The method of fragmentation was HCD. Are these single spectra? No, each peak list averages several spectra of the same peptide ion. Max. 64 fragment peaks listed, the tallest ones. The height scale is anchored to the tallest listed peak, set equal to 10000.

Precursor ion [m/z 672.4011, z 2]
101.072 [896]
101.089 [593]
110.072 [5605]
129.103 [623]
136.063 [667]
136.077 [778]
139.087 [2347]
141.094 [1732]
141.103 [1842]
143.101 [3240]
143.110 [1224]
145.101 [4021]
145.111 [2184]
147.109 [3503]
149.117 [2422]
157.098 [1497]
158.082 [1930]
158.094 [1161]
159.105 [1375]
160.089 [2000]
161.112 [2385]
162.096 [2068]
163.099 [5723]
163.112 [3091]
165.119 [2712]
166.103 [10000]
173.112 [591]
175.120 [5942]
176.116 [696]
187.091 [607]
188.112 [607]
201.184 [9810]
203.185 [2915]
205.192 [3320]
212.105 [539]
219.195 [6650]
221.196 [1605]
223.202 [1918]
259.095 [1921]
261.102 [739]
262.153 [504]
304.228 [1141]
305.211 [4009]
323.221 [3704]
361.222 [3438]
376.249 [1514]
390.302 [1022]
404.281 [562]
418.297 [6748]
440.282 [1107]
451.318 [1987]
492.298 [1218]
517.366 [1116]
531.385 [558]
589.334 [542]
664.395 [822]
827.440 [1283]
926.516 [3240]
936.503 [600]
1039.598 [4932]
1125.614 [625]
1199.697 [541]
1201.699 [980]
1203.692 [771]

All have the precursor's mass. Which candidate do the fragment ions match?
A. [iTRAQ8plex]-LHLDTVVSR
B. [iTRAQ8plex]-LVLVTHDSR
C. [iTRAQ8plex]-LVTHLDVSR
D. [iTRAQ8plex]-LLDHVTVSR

C ([iTRAQ8plex]-LVTHLDVSR). Ion types: b and y; matched: 6 for A, 6 for B, 9 for C and 7 for D.

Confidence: almost certain
Annotation: 110.07 -> imm. H, 158.09 -> y1-NH3, 175.12 -> y1, 262.15 -> y2, 305.21 -> cleaved tag, 361.22 -> y3, 390.30 -> a1, 418.30 -> b1, 492.30 -> b6(2+), 517.37 -> b2, 589.33 -> y5, 827.44 -> y7, 926.52 -> y8